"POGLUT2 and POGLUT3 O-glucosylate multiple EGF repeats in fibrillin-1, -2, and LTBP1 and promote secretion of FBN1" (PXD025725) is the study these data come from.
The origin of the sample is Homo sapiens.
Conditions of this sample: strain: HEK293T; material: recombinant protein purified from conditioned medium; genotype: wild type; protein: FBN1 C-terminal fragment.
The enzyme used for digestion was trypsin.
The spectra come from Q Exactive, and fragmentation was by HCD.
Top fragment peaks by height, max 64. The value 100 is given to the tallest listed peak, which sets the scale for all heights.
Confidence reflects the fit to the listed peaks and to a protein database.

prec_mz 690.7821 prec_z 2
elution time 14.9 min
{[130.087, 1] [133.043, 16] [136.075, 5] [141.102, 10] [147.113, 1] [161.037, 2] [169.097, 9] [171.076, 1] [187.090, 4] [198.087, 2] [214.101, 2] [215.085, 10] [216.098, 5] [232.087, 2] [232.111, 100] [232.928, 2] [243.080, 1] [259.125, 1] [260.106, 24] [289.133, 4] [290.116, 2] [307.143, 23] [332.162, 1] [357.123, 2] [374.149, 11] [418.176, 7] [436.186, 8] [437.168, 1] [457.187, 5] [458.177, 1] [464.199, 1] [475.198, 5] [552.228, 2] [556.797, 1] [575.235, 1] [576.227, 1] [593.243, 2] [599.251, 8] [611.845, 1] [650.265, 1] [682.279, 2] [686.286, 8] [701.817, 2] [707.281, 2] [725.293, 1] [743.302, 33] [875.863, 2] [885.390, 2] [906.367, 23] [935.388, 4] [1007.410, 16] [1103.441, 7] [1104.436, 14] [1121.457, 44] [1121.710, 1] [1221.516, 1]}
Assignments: 130.087: y1-NH3, 133.043: a1, 136.075: immonium Y, 147.113: y1, 198.087: int NT-H2O, 216.098: int NT, 232.111: a2, 260.106: b2, 289.133: y2-H2O, 290.116: y2-NH3, 307.143: y2, 357.123: b3-NH3, 374.149: b3, 418.176: y3-H2O, 436.186: y3, 437.168: int GSYE, 457.187: b4-H2O, 475.198: b4, 552.228: y9-H2O^2, 599.251: y4, 686.286: y5, 725.293: y6-H2O, 743.302: y6, 906.367: y7, 1007.410: y8, 1103.441: y9-H2O, 1104.436: y9-NH3, 1121.457: y9
Matches:
1) C[Carbamidomethyl]VNTYGSYEC[Carbamidomethyl]K: 0.99
Modifications: carbamidomethylation on C1 and carbamidomethylation on C10 | Monoisotopic mass: 1379.5486 Da | Mass error: +0.8 ppm | Intensity explained: 84% | Cleavages seen: 9 of 10 | Organism: Homo sapiens | Order not shown by the fragments: C1-V2